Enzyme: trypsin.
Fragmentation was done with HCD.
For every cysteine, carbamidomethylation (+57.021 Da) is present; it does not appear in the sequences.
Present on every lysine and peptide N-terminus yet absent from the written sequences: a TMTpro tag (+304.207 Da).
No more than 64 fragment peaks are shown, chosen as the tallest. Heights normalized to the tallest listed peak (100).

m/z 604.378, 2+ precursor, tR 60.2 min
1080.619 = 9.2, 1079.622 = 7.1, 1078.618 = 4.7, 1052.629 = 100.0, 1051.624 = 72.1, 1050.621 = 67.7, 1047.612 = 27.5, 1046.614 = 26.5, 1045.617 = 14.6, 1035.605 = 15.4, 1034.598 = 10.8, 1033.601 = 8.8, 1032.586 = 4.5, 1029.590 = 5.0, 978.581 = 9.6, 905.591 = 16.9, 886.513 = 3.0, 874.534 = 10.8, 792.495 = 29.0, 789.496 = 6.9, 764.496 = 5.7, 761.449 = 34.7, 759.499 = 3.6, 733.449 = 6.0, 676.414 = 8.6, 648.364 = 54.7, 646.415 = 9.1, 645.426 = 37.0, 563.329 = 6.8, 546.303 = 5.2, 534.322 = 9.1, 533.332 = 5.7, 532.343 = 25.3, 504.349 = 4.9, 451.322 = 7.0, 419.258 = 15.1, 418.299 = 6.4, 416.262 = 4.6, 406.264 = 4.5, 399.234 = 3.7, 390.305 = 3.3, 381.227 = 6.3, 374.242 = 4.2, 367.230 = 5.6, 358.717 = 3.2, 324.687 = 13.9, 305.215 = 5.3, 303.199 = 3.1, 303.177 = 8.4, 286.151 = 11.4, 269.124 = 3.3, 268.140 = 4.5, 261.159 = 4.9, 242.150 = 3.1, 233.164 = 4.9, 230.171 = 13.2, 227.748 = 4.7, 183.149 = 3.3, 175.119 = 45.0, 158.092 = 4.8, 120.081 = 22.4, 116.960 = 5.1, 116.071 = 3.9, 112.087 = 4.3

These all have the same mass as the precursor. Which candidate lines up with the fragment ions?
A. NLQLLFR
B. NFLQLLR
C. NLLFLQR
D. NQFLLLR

Option: C; peptide: NLLFLQR.

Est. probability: 99%
What each peak is:
112.087	R-NH3 immonium
120.081	F immonium
158.092	y1-NH3
175.119	y1
286.151	y2-NH3
303.177	y2
305.215	cleaved tag
374.242	LLF internal
399.234	y3-NH3
416.262	y3
419.258	b1
504.349	a2
532.343	b2
546.303	y4-NH3
563.329	y4
645.426	b3
676.414	y5
764.496	a4
789.496	y6
792.495	b4